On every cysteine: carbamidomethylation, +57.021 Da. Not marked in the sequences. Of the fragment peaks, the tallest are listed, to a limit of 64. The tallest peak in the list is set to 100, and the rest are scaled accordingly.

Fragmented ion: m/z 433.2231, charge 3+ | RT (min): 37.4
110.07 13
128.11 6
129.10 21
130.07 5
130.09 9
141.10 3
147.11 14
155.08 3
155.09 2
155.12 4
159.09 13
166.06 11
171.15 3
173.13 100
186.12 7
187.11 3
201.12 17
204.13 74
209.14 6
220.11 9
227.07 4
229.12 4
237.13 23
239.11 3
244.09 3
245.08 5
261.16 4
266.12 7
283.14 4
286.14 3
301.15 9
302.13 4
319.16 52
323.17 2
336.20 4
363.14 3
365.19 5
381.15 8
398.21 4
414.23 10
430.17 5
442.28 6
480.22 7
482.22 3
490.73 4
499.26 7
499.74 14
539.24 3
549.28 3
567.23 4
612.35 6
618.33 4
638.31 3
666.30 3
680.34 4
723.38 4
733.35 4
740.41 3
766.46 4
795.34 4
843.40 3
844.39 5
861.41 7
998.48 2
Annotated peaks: 110.07 [imm(H)] | 129.10 [y1-H2O] | 130.09 [y1-NH3] | 147.11 [y1] | 159.09 [imm(W)] | 173.13 [a2] | 186.12 [y2-H2O] | 187.11 [y2-NH3] | 201.12 [b2] | 204.13 [y2] | 209.14 [internal VH-CO] | 229.12 [internal LN(+0.98)] | 237.13 [internal VH] | 244.09 [internal QD] | 266.12 [internal HQ] | 286.14 [internal LN(+0.98)G] | 301.15 [y5-NH3^2] | 302.13 [y3-NH3] | 319.16 [y3] | 336.20 [internal VVH] | 365.19 [internal VHQ] | 381.15 [internal HQD] | 414.23 [y4-H2O] | 430.17 [internal QDW] | 480.22 [internal VHQD] | 490.73 [y8-H2O^2] | 499.74 [y8^2] | 549.28 [y9^2] | 567.23 [internal HQDW] | 618.33 [y5] | 680.34 [b6] | 733.35 [y6] | 843.40 [y7-H2O] | 844.39 [y7-NH3] | 861.41 [y7] | 998.48 [y8]
Ranked matches: {"TVVHQDWLN(+0.98)GK": 0.99}
Modified residues: deamidation on N9 | Precursor error: +0.9 ppm | Matched intensity: 80% | Bonds covered: 8 of 10 | Taxon: Homo sapiens | Precursor neutral mass: 1296.647 Da

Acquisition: This sample is of Homo sapiens origin. The sample: clinical group: histologically normal; time: adult; material: urinary bladder; extract: basic reversed-phase peptide fractionation; method: basic reversed-phase fractionation, LTQ Orbitrap Elite; fraction: 06. The technique used to fragment the peptides was HCD.